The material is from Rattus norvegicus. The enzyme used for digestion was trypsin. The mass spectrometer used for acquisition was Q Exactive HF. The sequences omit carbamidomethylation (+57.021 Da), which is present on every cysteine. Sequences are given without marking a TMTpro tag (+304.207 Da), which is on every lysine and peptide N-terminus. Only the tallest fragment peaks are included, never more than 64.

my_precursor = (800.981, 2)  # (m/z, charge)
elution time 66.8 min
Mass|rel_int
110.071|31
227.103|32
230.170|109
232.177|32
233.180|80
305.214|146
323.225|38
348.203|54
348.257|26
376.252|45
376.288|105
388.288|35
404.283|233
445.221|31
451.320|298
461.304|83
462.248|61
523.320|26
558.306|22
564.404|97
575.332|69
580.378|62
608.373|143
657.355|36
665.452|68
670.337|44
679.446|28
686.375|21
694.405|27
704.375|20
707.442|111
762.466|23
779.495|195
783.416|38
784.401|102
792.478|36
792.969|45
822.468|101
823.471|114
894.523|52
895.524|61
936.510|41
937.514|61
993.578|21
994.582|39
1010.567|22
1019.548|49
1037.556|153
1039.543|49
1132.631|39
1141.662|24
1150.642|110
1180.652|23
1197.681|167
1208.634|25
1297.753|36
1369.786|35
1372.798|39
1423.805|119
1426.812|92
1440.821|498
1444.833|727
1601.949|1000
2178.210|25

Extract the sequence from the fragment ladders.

Precursor: m/z 800.981; charge: 2+; neutral mass: 1599.947 Da.

y ions, from the C-terminus, starting at water plus a proton (19.018):
y1 451.320: +432.302 = K(+304.21)
y2 564.404: +113.084 = L/I
y3 665.452: +101.048 = T
y4 779.495: +114.043 = N
y5 894.523: +115.028 = D
y? 1197.681: +303.158 = possibly F + R
MH+ - last y ion: 403.27 = V with the terminal +304.21

b series read N-terminus first; origin at a proton (1.007):
b1 404.283: +403.276 = V with the terminal +304.21
b2 461.304: +57.021 = G
b3 608.373: +147.069 = F
b4 707.442: +99.069 = V
b5 822.468: +115.026 = D
b6 936.510: +114.042 = N
b7 1037.556: +101.046 = T
b8 1150.642: +113.086 = L/I
Taking water and the last b ion from MH+ leaves 432.30 = K(+304.21)

Matched peptide: VGFVDNTIK. Calculated mass: 1599.948 Da. The mass differences alone cannot distinguish L from I.

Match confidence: 99%
Interpreted peaks: [(305.214, "cleaved tag"), (376.288, "a1"), (404.283, "b1"), (451.320, "y1"), (461.304, "b2"), (564.404, "y2"), (580.378, "a3"), (608.373, "b3"), (665.452, "y3"), (679.446, "a4"), (707.442, "b4"), (762.466, "y4-17"), (779.495, "y4"), (822.468, "b5"), (894.523, "y5"), (936.510, "b6"), (1019.548, "b7-18"), (1037.556, "b7"), (1132.631, "b8-18"), (1150.642, "b8"), (1180.652, "y8-17"), (1197.681, "y8")]